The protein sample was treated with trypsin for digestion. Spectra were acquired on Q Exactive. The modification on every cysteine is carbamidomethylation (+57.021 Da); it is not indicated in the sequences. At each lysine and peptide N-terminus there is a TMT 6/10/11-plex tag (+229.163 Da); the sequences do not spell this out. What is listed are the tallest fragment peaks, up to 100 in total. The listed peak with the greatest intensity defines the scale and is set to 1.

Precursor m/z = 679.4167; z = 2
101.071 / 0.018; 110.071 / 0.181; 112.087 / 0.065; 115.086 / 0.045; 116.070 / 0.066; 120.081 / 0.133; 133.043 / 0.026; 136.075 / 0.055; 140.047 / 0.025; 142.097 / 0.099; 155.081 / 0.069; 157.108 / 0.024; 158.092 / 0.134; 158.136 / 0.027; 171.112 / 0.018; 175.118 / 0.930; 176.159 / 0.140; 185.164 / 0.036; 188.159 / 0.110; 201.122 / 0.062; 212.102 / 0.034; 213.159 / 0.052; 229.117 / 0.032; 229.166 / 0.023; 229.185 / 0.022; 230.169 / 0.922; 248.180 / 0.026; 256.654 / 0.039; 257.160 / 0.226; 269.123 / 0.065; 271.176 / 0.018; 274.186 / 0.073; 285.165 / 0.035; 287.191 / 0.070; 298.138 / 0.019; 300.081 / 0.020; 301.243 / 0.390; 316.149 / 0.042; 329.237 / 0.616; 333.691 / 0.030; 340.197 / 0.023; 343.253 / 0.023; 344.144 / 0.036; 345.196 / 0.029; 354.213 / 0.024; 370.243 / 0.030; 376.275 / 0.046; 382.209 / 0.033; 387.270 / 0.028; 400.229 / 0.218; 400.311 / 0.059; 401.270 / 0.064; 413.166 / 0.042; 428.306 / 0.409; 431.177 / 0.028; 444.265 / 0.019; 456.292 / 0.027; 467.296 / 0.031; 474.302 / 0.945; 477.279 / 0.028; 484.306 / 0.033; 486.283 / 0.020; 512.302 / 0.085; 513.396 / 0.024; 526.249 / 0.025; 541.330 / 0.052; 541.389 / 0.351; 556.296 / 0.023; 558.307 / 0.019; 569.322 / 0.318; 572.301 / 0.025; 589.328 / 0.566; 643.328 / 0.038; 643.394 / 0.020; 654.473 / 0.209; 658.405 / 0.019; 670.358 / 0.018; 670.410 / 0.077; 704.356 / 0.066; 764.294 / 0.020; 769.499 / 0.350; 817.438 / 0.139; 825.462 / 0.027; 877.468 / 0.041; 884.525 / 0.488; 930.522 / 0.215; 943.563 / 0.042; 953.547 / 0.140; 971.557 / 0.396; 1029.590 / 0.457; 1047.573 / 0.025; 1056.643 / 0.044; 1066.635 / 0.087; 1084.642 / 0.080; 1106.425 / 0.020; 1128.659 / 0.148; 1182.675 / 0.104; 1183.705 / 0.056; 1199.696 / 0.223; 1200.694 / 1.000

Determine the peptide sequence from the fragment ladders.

The precursor has m/z 679.4167 and charge 2+, which gives a neutral mass of 1356.819 Da.

y series (read from the C-terminus; start 19.018, water plus a proton):
y1 175.118: +156.100 = R
y2 274.186: +99.068 = V
y3 387.270: +113.084 = L/I
y4 474.302: +87.032 = S
y5 589.328: +115.026 = D
y6 704.356: +115.028 = D
y7 817.438: +113.082 = L/I
y8 930.522: +113.084 = L/I
y9 1029.590: +99.068 = V
Taking the last y ion from MH+ leaves 328.24 = V with the terminal +229.16

Reading the b ions from the N-terminus, with a proton (1.007) as the start:
b1 329.237: +328.230 = V with the terminal +229.16
b2 428.306: +99.069 = V
b3 541.389: +113.083 = L/I
b4 654.473: +113.084 = L/I
b5 769.499: +115.026 = D
b6 884.525: +115.026 = D
b7 971.557: +87.032 = S
b8 1084.642: +113.085 = L/I
b9 1183.705: +99.063 = V
The gap from the last b ion to the whole peptide (MH+, less water) is 156.11, which corresponds to R

Calculated mass 1356.818 Da; matched peptide VVLLDDSIVR. These steps cannot tell L from I.

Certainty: firm, 99%
Identified fragments: {"imm R-17": 112.087, "y1-18": 157.108, "y1-17": 158.092, "y1": 175.118, "int. VL-28": 185.164, "int. SI": 201.122, "int. VL": 213.159, "int. LD": 229.117, "cleaved tag": 230.169, "y2-17": 257.160, "y2": 274.186, "int. DSI-18": 298.138, "a1": 301.243, "int. DSI": 316.149, "b1": 329.237, "int. LDD": 344.144, "y3-17": 370.243, "y3": 387.270, "a2": 400.311, "b2": 428.306, "int. LDDS": 431.177, "y4-18": 456.292, "y4": 474.302, "a3": 513.396, "b3": 541.389, "y5-17": 572.301, "y5": 589.328, "b4": 654.473, "prec-18^2": 670.410, "y6": 704.356, "b5": 769.499, "y7": 817.438, "b6": 884.525, "y8": 930.522, "a7": 943.563, "b7-18": 953.547, "b7": 971.557, "y9": 1029.590, "a8": 1056.643, "b8-18": 1066.635, "b8": 1084.642, "b9": 1183.705}